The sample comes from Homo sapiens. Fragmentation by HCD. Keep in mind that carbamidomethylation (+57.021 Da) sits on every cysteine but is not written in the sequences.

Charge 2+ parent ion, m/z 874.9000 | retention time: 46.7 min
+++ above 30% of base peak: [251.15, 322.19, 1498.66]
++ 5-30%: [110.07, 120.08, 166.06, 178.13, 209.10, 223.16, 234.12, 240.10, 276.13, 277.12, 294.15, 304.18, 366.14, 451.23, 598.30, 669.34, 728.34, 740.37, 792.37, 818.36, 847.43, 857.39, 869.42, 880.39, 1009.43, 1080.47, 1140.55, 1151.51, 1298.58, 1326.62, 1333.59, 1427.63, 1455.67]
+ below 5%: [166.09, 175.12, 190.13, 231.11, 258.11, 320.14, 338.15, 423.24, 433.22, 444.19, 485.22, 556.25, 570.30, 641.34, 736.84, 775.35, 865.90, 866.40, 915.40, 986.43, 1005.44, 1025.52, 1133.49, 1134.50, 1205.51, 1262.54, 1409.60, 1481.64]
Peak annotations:
- 166.09: y1 +F
- 294.15: y2 +Q
- 880.39: y6
- 1009.43: y7 +E
- 1080.47: y8 +A
- 1151.51: y9 +A
- 1298.58: y10 +F
- 1427.63: y11 +E
- 1498.66: y12 +A
- 818.36: y13^2+ +H
- 251.15: b2 +LH
- 322.19: b3 +A
- 451.23: b4 +E
- 598.30: b5 +F
- 669.34: b6 +A
- 740.37: b7 +A
- 869.42: b8 +E
- 1025.52: b9 +R
- 1140.55: b10 +D
- 1326.62: b11 +W
- 1455.67: b12 +E
- 728.34: b12^2+
- 792.37: b13^2+ +Q
- 276.13: y2-18
- 277.12: y2-17
- 1133.49: y9-18
- 1409.60: y11-18
- 1481.64: y12-17
- 304.18: b3-18
- 433.22: b4-18
- 223.16: a2
- 423.24: a4
- 570.30: a5
- 641.34: a6
- 865.90: parent-18^2+
- 866.40: parent-17^2+
- 209.10: int. HA
- 240.10: int. EQ-18
- 258.11: int. EQ
- 320.14: int. HAE-18
- 338.15: int. HAE
- 444.19: int. WEQ
- 485.22: int. HAEF
- 110.07: Imm-H
- 120.08: Imm-F
- 1134.50: y9-18 M+1
Peptide matches:
* LHAEFAAERDWEQF [90%]
Chemical formula: C80H109N21O24
Monoisotopic mass: 1747.7954 Da
Precursor error: -5.7 ppm
Bonds covered: 13 of 13
Measured neutral mass: 1747.785 Da
Residues the ladder does not order: none